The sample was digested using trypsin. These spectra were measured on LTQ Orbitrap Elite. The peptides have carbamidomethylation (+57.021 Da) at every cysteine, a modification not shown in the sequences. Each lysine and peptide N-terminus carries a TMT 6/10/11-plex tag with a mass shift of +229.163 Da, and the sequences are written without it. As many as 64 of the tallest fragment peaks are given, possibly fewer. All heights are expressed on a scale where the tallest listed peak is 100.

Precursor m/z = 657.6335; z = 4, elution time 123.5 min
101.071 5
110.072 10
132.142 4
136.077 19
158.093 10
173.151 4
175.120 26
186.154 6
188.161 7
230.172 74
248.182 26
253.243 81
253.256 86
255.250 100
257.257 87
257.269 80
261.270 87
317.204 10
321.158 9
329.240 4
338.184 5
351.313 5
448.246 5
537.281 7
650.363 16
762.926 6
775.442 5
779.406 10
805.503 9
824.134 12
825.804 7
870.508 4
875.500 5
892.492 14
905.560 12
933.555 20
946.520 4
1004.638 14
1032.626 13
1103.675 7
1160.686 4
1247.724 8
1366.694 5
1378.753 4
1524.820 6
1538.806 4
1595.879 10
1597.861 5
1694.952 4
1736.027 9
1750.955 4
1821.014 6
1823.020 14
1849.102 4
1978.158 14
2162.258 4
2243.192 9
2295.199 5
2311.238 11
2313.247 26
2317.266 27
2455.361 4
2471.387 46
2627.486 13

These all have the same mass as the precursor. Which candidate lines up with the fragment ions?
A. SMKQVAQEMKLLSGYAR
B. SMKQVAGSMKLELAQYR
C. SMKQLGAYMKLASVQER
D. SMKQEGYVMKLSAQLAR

The peptide is SMKQVAGSMKLELAQYR (B). Matched fragment ions of the b and y series: 13 for A, 23 for B, 11 for C and 7 for D.

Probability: 0.99
Matched peaks:
101.07: immonium Q
136.08: immonium Y
158.09: y1-17
175.12: y1
230.17: tag ion
317.20: b1
321.16: y2-17
338.18: y2
448.25: b2
537.28: y4
650.36: y5
762.93: y11^2
779.41: y6
805.50: b3
892.49: y7
933.56: b4
1004.64: a5
1032.63: b5
1103.68: b6
1160.69: b7
1247.72: b8
1378.75: b9
1595.88: y12
1694.95: y13
1736.03: b10
1823.02: y14
1849.10: b11
1978.16: b12
2162.26: b14